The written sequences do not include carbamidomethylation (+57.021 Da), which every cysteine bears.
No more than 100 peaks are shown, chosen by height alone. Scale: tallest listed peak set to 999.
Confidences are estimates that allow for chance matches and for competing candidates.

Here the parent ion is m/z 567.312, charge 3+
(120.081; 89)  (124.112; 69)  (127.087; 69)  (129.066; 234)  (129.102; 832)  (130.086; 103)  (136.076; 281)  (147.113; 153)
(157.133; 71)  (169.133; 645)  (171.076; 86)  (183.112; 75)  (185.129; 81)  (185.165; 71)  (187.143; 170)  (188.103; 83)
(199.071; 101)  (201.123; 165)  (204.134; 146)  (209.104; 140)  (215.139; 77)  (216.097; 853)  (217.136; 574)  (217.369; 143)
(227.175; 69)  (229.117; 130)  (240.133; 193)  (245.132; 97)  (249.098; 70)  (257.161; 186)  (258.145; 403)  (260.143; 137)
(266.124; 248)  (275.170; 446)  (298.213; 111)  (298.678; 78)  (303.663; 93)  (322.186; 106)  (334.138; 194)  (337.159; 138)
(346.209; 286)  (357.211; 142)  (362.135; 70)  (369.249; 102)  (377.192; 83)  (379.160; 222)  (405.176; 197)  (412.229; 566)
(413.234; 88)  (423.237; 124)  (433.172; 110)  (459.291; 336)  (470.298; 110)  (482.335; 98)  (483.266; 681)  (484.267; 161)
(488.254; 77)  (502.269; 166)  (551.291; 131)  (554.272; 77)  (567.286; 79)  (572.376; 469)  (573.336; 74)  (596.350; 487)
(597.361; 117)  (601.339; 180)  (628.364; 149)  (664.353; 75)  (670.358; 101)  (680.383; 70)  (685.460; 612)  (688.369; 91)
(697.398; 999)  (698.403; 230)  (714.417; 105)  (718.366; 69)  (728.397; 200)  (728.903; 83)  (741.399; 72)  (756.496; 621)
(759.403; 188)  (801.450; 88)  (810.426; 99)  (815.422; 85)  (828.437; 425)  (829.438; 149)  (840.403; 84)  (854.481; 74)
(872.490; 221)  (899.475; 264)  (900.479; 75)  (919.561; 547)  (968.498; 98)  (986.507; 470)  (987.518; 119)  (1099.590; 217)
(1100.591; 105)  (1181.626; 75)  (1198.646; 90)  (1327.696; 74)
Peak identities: 129.10: y1-H2O, 130.09: y1-NH3, 147.11: y1, 217.14: a2, 245.13: b2, 257.16: y2-H2O, 258.15: y2-NH3, 275.17: y2, 298.68: y5 2+, 322.19: int LAH, 337.16: int AHQ, 357.21: int KEV, 412.23: y3, 413.23: y3 iso1, 423.24: int TLAH, 470.30: int KEVL, 483.27: y4, 484.27: y4 iso1, 488.25: int MKEV, 502.27: b4, 596.35: y5, 601.34: b5, 664.35: y12 2+, 697.40: y6, 698.40: y6 iso1, 714.42: b6, 728.40: y13 2+, 728.90: y13 2+ iso1, 801.45: b7, 810.43: y7-H2O, 828.44: y7, 829.44: y7 iso1, 854.48: b8-H2O, 872.49: b8, 899.48: y8, 900.48: y8 iso1, 968.50: y9-H2O, 986.51: y9, 987.52: y9 iso1, 1099.59: y10, 1100.59: y10 iso1, 1181.63: y11-NH3, 1327.70: y12
Shortlist:
1. IMKEVLSAMTLAHQK	0.99
PTMs: none
Chemical formula: C74H130N20O21S2
Calculated monoisotopic mass: 1698.9161 Da
Bonds covered: 13 of 14
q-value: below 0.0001
Protein match: Serine/threonine-protein kinase StkP (pknB, A0AAX1K050)
Neutral mass: 1698.914 Da

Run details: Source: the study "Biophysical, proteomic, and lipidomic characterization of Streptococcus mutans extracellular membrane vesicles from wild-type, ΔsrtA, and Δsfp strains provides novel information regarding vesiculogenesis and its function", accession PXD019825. Taxonomy: Streptococcus mutans serotype C. Sample details: material: cytoplasmic membrane; medium: Terleckyj defined medium; genotype: wild type. The digestion used trypsin. Instrument = Q Exactive HF.